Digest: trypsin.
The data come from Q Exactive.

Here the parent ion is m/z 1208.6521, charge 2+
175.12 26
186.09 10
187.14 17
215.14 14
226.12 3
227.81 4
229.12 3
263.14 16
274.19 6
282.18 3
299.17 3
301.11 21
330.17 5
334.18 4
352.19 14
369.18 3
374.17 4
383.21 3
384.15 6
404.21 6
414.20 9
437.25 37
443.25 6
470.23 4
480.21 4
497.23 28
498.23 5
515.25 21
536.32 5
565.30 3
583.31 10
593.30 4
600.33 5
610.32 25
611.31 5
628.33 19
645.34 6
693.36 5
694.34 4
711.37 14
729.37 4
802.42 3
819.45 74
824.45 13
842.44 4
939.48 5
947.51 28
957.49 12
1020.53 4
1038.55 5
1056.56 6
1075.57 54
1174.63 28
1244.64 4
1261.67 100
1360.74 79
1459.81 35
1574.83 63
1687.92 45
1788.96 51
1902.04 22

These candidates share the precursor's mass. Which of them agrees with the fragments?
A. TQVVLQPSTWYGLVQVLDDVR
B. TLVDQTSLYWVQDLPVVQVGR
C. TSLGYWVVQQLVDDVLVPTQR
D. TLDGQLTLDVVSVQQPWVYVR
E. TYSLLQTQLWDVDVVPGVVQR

D, which is TLDGQLTLDVVSVQQPWVYVR. Per candidate, the matched b and y ions number 2 for A, 2 for B, 1 for C, 21 for D and 1 for E.

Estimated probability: 0.99
Peak identities:
y1 175.12
internal-GQ 186.09
a2 187.14
b2 215.14
internal-QP 226.12
internal-LD 229.12
internal-VY 263.14
y2 274.19
internal-GQL 299.17
internal-DGQ 301.11
b3 330.17
b4-H2O 369.18
internal-PWV 383.21
internal-LDGQ 414.20
y3 437.25
internal-LTLD 443.25
b5-H2O 497.23
b5 515.25
y4 536.32
a6 600.33
b6-H2O 610.32
b6 628.33
internal-PWVYV 645.34
b7-H2O 711.37
y6-NH3 802.42
y6 819.45
b8-H2O 824.45
b9-H2O 939.48
y7 947.51
b9 957.49
b10-H2O 1038.55
b10 1056.56
y8 1075.57
y9 1174.63
y10-NH3 1244.64
y10 1261.67
y11 1360.74
y12 1459.81
y13 1574.83
y14 1687.92
y15 1788.96
y16 1902.04